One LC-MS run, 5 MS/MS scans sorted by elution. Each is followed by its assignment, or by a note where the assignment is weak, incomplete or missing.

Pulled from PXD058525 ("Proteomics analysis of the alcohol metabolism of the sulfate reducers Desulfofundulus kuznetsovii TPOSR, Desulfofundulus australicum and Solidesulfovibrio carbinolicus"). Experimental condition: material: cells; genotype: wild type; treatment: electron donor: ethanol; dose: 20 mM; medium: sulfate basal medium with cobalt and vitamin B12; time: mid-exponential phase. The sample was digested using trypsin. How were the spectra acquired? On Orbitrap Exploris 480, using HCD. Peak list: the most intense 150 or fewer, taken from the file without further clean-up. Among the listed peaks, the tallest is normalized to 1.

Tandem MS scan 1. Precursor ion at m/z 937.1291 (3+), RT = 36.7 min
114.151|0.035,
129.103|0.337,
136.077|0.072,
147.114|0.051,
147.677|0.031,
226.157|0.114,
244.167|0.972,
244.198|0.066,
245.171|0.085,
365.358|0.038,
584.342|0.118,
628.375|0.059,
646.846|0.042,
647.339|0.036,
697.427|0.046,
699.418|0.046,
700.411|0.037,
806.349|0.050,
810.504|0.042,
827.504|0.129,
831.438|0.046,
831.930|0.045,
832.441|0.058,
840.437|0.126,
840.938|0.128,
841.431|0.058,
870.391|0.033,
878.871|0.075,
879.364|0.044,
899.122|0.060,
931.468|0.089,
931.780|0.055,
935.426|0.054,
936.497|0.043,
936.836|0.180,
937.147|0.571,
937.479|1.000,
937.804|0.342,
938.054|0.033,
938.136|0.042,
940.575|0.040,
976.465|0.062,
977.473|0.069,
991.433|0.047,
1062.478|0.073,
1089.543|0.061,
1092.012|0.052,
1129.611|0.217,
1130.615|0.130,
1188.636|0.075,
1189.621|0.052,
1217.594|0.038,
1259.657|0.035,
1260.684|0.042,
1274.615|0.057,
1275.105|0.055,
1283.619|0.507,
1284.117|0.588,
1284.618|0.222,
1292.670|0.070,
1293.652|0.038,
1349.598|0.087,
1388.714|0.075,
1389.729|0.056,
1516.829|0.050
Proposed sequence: DGKD[-18.0106]GFGFNAATGEYEDLIKAGVIDPK
Estimated probability: 20%
Alternative assignments: D[-18.0106]GKDGFGFNAATGEYEDLIKAGVIDPK 20%
Observed mass: 2808.365 Da
Explained peaks, taking the likeliest candidate: y2 (244.167); b25++ M+1 (1284.117); b25++ (1283.619); y1-H2O (129.103); b25++ M+2 (1284.618); y8 (827.504); y2-H2O (226.157); parent-NH3+++ (931.468); b14 (1349.598); y2 M+1 (245.171); b17++ (878.871); b11 (1062.478); Imm-Y (136.077); y6 (628.375); b25-H2O++ (1274.615); y1 (147.114); b8 (806.349); b10 (991.433); y7 (699.418); b17++ M+1 (879.364); y9 (940.575); b24-NH3++ (1217.594)

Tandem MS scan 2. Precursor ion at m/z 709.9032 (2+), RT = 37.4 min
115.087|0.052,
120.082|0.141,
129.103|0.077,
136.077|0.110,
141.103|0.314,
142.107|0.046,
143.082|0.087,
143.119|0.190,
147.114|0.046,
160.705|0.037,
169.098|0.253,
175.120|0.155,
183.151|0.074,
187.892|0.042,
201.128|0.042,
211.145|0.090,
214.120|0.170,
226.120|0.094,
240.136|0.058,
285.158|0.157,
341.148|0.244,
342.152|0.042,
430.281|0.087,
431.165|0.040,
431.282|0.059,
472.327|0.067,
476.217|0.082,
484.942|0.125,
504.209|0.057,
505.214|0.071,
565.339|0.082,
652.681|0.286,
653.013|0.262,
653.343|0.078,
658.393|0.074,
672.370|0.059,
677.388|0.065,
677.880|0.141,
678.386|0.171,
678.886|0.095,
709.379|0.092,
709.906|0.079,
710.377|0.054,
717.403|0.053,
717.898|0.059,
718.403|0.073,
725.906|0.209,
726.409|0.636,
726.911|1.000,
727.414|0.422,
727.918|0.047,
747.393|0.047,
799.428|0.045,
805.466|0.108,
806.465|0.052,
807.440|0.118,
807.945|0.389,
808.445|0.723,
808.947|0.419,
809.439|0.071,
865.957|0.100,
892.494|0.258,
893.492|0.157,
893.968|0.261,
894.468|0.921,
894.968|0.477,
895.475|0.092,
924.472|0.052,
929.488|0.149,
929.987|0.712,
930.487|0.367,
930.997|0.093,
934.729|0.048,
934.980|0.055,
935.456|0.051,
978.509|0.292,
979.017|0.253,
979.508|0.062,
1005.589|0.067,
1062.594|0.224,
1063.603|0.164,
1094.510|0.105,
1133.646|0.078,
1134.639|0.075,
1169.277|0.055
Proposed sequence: AAAAAGLSFADLIAR as its M+1 isotope
Estimated probability: 90%
Cleavages seen: 10 of 14; Observed mass: 1417.792 Da (M+1 peak)
Explained peaks: y8 (892.494); y10 (1062.594); b3 (214.120); y10 M+1 (1063.603); b4 (285.158); y8 M+1 (893.492); y1 (175.120); Imm-F (120.082); y7 (805.466); b2 (143.082); y11 (1133.646); y6 (658.393); y9 (1005.589); y4 (472.327); a2 (115.087); y7 M+1 (806.465)

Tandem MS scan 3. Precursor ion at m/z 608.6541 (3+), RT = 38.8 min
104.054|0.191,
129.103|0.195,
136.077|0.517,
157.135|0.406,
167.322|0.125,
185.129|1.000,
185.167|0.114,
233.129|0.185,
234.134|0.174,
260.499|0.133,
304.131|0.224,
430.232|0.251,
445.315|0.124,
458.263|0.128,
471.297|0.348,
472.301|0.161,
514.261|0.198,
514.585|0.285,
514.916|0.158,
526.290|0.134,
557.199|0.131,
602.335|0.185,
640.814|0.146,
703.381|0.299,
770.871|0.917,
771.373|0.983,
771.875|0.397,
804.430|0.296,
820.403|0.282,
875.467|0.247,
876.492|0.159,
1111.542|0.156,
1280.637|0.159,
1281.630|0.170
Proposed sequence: ALVPYMGGLEVLEPEGK + a sodium ion in place of a proton (+21.982 Da) (site open)
Estimated probability: 35%
Observed mass: 1822.940 Da
Explained peaks: b2 (185.129); y14++ M+1 (771.373); y14++ (770.871); Imm-Y (136.077); a2 (157.135); y14++ M+2 (771.875); y15++ (820.403); y4 (430.232); y1-H2O (129.103); Imm-M (104.054); y12 M+1 (1281.630); y12 (1280.637); y12++ (640.814)

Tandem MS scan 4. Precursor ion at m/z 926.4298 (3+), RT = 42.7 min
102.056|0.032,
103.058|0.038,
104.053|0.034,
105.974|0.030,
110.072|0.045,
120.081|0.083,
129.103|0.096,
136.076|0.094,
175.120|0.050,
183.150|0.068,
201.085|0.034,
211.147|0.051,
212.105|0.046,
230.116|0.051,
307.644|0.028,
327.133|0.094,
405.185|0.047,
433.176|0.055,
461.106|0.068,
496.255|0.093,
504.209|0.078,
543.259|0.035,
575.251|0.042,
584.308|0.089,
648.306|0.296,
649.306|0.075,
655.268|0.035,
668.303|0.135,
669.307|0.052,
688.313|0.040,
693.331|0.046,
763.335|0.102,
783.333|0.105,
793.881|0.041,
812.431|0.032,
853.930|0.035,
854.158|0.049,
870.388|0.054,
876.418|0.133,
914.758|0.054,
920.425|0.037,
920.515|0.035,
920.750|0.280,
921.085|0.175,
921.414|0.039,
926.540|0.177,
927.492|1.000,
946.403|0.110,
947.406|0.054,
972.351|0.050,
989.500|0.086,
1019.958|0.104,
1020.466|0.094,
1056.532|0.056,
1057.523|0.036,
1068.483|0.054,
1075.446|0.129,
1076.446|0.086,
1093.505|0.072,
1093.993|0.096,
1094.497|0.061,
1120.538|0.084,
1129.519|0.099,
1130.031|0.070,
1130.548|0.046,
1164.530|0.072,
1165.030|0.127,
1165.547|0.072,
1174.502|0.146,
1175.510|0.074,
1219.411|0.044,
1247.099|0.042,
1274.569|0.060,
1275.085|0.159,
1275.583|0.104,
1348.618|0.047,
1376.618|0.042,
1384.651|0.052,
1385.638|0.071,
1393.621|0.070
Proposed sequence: QTGYAAFGELGFEPIVEYDGDSYAR, carrying a sodium ion in place of a proton (+21.982 Da) at an undetermined site
Estimated probability: 90%
Observed mass: 2776.268 Da
Explained peaks: parent-NH3+++ (920.750); parent-NH3+++ M+1 (921.085); y10 (1174.502); y6 (668.303); y9 (1075.446); y21++ M+1 (1165.030); y8 (946.403); y7 (783.333); y18++ (1019.958); Imm-Y (136.076); y18++ M+1 (1020.466); y4 (496.255); y9 M+1 (1076.446); Imm-F (120.081); b5-NH3 (504.209); y10 M+1 (1175.510); y21++ (1164.530); y19++ (1093.505); b13 (1393.621); PI-CO internal (183.150); y23++ (1274.569); b4-NH3 (433.176); y8 M+1 (947.406); y15++ (870.388); y6 M+1 (669.307); y12 (1384.651); b2 (230.116); PI internal (211.147); y1 (175.120); b2-H2O (212.105); b6-NH3 (575.251); parent-NH3+++ M+2 (921.414); parent-H2O+++ (920.425); Imm-E (102.056)

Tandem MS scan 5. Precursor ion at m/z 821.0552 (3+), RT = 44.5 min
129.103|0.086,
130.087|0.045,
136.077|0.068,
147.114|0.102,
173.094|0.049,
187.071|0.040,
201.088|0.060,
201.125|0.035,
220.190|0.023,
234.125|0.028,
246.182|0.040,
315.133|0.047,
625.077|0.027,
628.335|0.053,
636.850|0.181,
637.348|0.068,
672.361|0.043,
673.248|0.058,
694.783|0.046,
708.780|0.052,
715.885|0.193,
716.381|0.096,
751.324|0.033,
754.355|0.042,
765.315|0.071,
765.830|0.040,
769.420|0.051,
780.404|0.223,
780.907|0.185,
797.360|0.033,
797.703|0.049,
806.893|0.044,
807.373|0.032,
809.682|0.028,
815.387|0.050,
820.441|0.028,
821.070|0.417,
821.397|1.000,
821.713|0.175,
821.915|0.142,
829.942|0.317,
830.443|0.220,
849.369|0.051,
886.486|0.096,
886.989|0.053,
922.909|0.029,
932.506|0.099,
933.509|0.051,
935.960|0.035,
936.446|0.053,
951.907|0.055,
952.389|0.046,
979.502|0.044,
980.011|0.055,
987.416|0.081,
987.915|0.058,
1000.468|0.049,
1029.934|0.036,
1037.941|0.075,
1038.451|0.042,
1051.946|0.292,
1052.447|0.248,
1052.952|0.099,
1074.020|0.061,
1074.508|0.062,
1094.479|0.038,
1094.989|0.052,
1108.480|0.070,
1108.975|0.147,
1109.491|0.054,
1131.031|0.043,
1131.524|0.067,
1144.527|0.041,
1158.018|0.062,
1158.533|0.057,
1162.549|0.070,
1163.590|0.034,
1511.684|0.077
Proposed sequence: AENFEMTLGEGQALPAFEELVK, carrying a potassium ion in place of a proton (+37.956 Da) at an undetermined site
Estimated probability: 40%
Observed mass: 2460.144 Da
Explained peaks: y13++ (715.885); y1 (147.114); y8 (932.506); y13++ M+1 (716.381); y1-H2O (129.103); y20++ M+1 (1131.524); y19++ (1074.020); b2 (201.088); y8 M+1 (933.509); parent-NH3+++ (815.387); y18++ (1000.468); a2 (173.094); b3 (315.133); y1-NH3 (130.087); y20++ (1131.031); y20+++ (754.355); y2 (246.182)